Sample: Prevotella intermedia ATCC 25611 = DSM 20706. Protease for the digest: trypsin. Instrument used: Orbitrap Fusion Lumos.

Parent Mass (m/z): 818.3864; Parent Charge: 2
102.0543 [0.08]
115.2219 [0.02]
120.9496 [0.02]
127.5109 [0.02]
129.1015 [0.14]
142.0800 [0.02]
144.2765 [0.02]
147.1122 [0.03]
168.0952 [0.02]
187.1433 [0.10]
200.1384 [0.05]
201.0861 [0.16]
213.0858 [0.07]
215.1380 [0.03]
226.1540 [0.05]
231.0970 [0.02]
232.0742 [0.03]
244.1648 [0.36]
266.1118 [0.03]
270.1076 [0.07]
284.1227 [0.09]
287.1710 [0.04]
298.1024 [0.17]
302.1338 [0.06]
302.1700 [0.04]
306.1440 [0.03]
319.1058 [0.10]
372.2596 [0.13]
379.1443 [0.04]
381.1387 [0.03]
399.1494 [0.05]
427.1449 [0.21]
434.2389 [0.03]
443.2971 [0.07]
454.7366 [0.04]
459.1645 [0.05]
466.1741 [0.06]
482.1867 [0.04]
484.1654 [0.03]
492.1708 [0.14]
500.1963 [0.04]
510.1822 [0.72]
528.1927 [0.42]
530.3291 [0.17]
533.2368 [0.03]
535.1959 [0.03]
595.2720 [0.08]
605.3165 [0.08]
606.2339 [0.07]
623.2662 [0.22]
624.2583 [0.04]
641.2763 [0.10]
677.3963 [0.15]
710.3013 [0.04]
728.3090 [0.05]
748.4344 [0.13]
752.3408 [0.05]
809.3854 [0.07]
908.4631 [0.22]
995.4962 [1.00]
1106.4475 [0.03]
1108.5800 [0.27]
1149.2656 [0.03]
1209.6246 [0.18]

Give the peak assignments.
m/z 147.11: y1
m/z 244.16: y2
m/z 372.26: y3
m/z 443.30: y4
m/z 530.33: y5
m/z 677.40: y6
m/z 748.43: y7
m/z 908.46: y8
m/z 454.74: y8++
m/z 995.50: y9
m/z 1108.58: y10
m/z 1209.62: y11
m/z 605.32: y11++
m/z 298.10: b3
m/z 427.14: b4
m/z 528.19: b5
m/z 641.28: b6
m/z 728.31: b7
m/z 1106.45: b10
m/z 129.10: y1-H2O
m/z 226.15: y2-H2O
m/z 510.18: b5-H2O
m/z 623.27: b6-H2O
m/z 710.30: b7-H2O
m/z 270.11: a3
m/z 399.15: a4
m/z 500.20: a5
m/z 809.39: precursor-H2O++
m/z 187.14: int TI-CO
m/z 200.14: int AK
m/z 201.09: int AE
m/z 213.09: int ET-H2O
m/z 215.14: int TI
m/z 231.10: int ET
m/z 232.07: int C(+57.02)A
m/z 284.12: int AET-H2O
m/z 287.17: int SAK
m/z 302.13: int AET
m/z 302.17: int TIS
m/z 306.14: int AFS
m/z 319.11: int SC(+57.02)A
m/z 379.14: int C(+57.02)AF
m/z 434.24: int FSAK
m/z 466.17: int SC(+57.02)AF
m/z 102.05: immonium E

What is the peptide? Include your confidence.
(-17.03)-QDAETISC(+57.02)AFSAKPK - secure, 99%

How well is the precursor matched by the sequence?
Calc. m/z 818.3878, error -1.7 ppm.